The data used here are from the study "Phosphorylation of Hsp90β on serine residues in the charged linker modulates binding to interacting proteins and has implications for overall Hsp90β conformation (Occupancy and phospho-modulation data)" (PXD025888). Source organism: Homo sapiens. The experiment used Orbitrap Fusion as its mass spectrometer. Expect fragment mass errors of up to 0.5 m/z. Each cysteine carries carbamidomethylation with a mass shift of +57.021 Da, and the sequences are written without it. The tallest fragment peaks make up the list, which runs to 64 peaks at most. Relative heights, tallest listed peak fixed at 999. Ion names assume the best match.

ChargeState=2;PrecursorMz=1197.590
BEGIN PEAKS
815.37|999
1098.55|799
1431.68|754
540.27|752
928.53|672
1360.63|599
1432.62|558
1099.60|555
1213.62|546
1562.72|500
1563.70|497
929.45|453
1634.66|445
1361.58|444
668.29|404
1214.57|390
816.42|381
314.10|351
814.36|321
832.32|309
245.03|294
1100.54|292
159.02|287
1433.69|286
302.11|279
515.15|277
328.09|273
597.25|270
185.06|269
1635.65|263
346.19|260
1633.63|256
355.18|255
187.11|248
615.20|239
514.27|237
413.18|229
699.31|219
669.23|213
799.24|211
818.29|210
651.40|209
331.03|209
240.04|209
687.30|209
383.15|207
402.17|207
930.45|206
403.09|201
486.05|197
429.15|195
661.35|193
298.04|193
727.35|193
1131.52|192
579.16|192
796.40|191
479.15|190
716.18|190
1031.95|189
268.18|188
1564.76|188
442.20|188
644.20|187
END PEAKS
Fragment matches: 268.18 is y2; 355.18 is y3; 540.27 is y5; 668.29 is y6; 815.37 is y7; 928.53 is y8; 1098.55 is y10; 1213.62 is y11; 1360.63 is y12; 1431.68 is y13; 1562.72 is y14; 187.11 is b2; 302.11 is b3; 832.32 is b8; 413.18 is b4-H2O; 514.27 is b5-H2O; 515.15 is b5-NH3; 615.20 is b6-H2O; 814.36 is b8-H2O; 159.02 is a2; 669.23 is y6+i; 816.42 is y7+i; 929.45 is y8+i; 1099.60 is y10+i; 1214.57 is y11+i; 1361.58 is y12+i; 1432.62 is y13+i; 1563.70 is y14+i
Peptide candidates:
1) SVDETTQAMAFDGIIFQGQSLK(+8) 0.99
PTMs: a heavy SILAC label on K22
Formula: C98[13C]6H164N24[15N]2O36S
Matched intensity: 60%
From protein: Splicing factor U2AF 65 kDa subunit (U2AF2, P26368)
Protein positions: 204-225
Neutral mass: 2393.165 Da
Residues whose order the peaks leave open: S1-V2, E4-A8, G13-I14, G18-Q19, L21-K22